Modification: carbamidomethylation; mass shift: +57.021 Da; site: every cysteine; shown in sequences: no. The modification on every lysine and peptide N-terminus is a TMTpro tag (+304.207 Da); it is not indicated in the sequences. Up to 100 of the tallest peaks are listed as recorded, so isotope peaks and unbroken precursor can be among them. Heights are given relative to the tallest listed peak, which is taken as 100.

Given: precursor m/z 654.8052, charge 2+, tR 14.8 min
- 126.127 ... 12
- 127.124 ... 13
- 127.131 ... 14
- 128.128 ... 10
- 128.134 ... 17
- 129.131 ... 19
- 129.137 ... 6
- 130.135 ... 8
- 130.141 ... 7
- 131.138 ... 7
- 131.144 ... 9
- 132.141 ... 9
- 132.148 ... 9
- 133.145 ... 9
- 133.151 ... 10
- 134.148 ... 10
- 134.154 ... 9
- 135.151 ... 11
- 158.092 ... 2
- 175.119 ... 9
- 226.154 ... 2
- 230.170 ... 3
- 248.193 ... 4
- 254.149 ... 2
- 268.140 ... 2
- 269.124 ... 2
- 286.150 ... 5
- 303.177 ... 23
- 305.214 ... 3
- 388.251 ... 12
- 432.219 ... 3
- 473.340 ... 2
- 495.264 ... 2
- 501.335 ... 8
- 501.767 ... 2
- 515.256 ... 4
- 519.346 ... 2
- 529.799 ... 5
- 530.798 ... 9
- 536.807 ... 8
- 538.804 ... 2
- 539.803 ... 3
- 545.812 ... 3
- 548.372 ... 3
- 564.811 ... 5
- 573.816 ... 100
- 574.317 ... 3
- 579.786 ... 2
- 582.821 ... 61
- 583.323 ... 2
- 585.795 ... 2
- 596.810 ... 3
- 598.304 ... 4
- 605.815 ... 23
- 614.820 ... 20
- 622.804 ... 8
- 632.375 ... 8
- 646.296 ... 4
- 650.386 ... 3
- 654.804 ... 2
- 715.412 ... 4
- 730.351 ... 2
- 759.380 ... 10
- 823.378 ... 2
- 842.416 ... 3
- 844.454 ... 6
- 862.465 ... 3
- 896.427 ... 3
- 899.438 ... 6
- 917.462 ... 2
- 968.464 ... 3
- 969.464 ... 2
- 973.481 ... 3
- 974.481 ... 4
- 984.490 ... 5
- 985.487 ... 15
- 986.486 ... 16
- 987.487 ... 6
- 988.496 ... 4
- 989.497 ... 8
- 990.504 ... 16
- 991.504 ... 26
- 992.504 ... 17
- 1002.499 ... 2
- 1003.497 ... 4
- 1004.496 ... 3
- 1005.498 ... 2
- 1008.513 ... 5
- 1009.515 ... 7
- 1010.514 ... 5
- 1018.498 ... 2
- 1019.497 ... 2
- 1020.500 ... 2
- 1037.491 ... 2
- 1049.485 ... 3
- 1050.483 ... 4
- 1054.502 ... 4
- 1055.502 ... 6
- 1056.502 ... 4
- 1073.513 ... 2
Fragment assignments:
  303.177 y2
  605.815 parent-H3PO4++
  129.131 reporter
  128.134 reporter
  127.131 reporter
  127.124 reporter
  126.127 reporter
  135.151 reporter
  128.128 reporter
  134.148 reporter
  133.151 reporter
  759.380 y6-CH4SO
  133.145 reporter
  175.119 y1
  132.148 reporter
  131.144 reporter
  134.154 reporter
  132.141 reporter
  632.375 b3-H3PO4
  622.804 parent-CH4SO++
  130.135 reporter
  501.335 b2-H3PO4
  130.141 reporter
  131.138 reporter
  129.137 reporter
  286.150 y2-NH3
  646.296 parent-NH3++
  515.256 y4-CH4SO
  432.219 y3
  305.214 whole tag
  654.804 parent++
  158.092 y1-NH3
  823.378 y6
  730.351 b3
Proposed peptide: T(ph)LMM(ox)EQR (99%)
Mods: phosphorylation on T1 and oxidation on M4; Chemical formula: C44[13C]7H91N12[15N]2O19PS2; Matched intensity: 39%; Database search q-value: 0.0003; Neutral mass: 1307.596 Da; Residues the ladder does not order: L2-M3

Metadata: Organism(s): Homo sapiens. The sample: strain: RPE1; material: cells; tmt mix: wild type and Cdh1 mutant, barasertib and untreated. The proteins were cleaved with trypsin. Acquisition details: instrument Orbitrap Eclipse, fragmentation HCD.